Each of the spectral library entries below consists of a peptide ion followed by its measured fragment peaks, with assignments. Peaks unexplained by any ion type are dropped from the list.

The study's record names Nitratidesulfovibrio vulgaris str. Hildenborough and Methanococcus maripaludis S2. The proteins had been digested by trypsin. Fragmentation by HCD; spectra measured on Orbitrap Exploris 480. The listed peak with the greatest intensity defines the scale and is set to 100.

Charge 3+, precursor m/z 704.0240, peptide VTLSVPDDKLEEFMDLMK
805.877:100.0 <y13++>
201.124:30.4 <b2+>
173.129:27.5 <a2+>
383.230:17.8 <b4-H2O+>
1042.461:17.4 <y8+>
1155.544:16.6 <y9+>
955.471:13.3 <y16++>
129.102:12.9 <y1-H2O+>
296.197:12.5 <b3-H2O+>
183.113:12.3 <b2-H2O+>
855.412:11.9 <y14++>
456.210:11.7 <internal PDDK>
898.929:11.7 <y15++>
699.836:11.3 <y11++>
147.113:10.7 <y1+>
187.144:10.0 <internal TL-CO>
278.154:9.9 <y2+>
1610.757:9.8 <y13+>
913.415:9.4 <y7+>
328.115:7.8 <internal PDD>
1006.492:7.8 <y17++ iso1>
284.161:7.7 <internal SVP>
569.294:7.7 <internal PDDKL>
391.238:7.6 <y3+>
159.113:7.2 <internal SV-CO>
797.371:6.7 <y13-NH3++>
784.376:6.5 <y6+>
796.873:6.2 <y13-H2O++>
215.139:6.0 <internal TL>
401.240:5.6 <b4+>
757.350:5.3 <y12++>
1005.998:5.3 <y17++>
698.334:5.0 <internal PDDKLE>
506.264:4.9 <y4+>
1283.646:4.1 <y10+>
120.081:3.8 <immonium F>
302.174:3.5 <internal TLS>
482.296:3.4 <b5-H2O+>
130.086:3.4 <y1-NH3+>
637.307:3.3 <y5+>
213.087:3.2 <internal PD>
104.053:3.2 <immonium M>
244.129:2.8 <internal DK>
642.320:2.5 <y10++>
1398.657:2.3 <y11+>
1513.706:2.2 <y12+>
187.108:2.1 <internal SV>
Estimated confidence: firm, 99%

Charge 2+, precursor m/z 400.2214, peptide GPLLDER
645.359:100.0 <y5+>
304.163:79.2 <y2+>
532.275:78.8 <y4+>
155.082:66.9 <b2+>
127.087:63.1 <a2+>
419.190:35.0 <y3+>
175.120:31.1 <y1+>
371.710:18.0 <y6++>
268.167:15.8 <b3+>
183.150:12.5 <internal PL-CO>
240.171:8.9 <a3+>
211.144:5.7 <internal PL>
158.093:5.1 <y1-NH3+>
342.203:3.9 <internal LLD>
112.088:3.6 <immonium R-NH3>
402.164:3.6 <y3-NH3+>
Estimated confidence: firm, 99%